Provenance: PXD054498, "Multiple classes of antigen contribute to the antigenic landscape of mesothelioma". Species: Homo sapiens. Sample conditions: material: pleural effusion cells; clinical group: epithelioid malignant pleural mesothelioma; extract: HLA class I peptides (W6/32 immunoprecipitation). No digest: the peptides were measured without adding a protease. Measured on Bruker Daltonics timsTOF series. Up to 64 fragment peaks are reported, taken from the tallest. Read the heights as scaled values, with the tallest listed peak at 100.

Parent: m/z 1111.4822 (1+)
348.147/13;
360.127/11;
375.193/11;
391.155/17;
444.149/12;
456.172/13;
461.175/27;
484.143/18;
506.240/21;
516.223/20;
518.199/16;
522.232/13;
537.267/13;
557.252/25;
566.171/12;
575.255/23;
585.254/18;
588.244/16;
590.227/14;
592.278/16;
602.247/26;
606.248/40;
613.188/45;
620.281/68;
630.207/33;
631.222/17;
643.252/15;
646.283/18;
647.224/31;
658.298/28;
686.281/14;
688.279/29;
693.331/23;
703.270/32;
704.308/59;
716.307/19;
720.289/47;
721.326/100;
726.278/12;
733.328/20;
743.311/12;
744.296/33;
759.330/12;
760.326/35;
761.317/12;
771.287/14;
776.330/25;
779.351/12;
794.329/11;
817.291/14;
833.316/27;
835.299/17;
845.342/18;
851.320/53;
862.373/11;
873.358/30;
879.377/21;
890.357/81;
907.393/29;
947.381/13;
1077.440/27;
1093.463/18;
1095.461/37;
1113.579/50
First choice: FIMNNTGEW
Conf.: almost certain, 99%
Elemental formula: C50H70N12O15S | Calculated monoisotopic mass: 1110.4804 Da | Precursor mass error: -5.0 ppm | Protein match: Bcl-2-related protein A1 (BCL2A1, Q16548) | Species: Homo sapiens | Neutral mass: 1110.475 Da | Stretches of unproven order: F1-I2, G7-E8
Annotation: y3 (391.155), y5 (606.248), y6 (720.289), y7 (851.320), b4 (506.240), b5 (620.281), b6 (721.326), b8 (907.393), y5-H2O (588.244), y6-NH3 (703.270), y7-H2O (833.316), y8-NH3 (947.381), b6-NH3 (704.308), b7-NH3 (761.317), b8-NH3 (890.357), a5 (592.278), a6 (693.331), prec-H2O (1093.463), int. MNN (360.127), int. MNNT (461.175)